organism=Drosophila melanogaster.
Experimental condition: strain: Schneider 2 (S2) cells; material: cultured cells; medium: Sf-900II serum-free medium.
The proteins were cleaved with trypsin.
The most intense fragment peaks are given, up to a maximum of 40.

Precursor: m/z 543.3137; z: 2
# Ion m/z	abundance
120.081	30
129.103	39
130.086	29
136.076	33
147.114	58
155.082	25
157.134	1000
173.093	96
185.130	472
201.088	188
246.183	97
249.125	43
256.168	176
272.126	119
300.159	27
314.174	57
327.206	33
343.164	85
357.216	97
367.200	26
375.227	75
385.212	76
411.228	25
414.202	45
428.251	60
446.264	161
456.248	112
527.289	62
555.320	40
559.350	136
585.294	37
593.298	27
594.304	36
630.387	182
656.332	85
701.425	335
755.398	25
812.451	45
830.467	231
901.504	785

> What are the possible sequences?
AIAEAALAEVK
Match confidence: 99%

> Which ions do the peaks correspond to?
y1-H2O at 129.103, y1-NH3 at 130.086, y1 at 147.114, a2 at 157.134, internal AE-CO at 173.093, b2 at 185.130, internal AE at 201.088, y2 at 246.183, b3 at 256.168, internal AEA at 272.126, internal AEV at 300.159, internal IAE at 314.174, internal AALA at 327.206, internal AEAA at 343.164, y3-H2O at 357.216, b4-H2O at 367.200, y3 at 375.227, b4 at 385.212, y4-H2O at 428.251, y4 at 446.264, b5 at 456.248, b6 at 527.289, y5 at 559.350, y6 at 630.387, y7 at 701.425, y8-H2O at 812.451, y8 at 830.467, y9 at 901.504

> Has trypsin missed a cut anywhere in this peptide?
No.

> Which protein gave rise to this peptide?
Protein disulfide-isomerase A6 homolog (CaBP1, Q9V438), residues 122 to 132.